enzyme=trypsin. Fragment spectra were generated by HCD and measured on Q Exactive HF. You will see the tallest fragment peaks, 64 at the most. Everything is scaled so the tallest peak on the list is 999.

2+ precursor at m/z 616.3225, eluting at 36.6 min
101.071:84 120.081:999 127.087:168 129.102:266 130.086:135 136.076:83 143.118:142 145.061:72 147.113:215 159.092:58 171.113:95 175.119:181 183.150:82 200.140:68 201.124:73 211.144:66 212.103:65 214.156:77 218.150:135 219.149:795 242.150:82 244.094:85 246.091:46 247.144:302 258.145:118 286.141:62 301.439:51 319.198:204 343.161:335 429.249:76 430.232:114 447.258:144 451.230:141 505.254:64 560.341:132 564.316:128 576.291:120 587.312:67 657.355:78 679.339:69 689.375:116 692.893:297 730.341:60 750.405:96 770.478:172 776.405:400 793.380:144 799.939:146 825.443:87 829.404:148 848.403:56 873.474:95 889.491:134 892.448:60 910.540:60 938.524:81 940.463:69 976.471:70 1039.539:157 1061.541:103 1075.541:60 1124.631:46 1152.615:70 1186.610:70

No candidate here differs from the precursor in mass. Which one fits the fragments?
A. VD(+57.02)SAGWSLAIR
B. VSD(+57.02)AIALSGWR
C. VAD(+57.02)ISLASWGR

Result: C, VAD(+57.02)ISLASWGR. Matched b and y ion counts: 1 for A, 3 for B and 9 for C.

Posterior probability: 85%
Marked peaks:
y7	776.405
b3	343.161
y1	175.119
a2	143.118
y8	889.491
y5	576.291
y6	689.375
y9	1061.541
b2	171.113
y4	505.254
imm(W)	159.092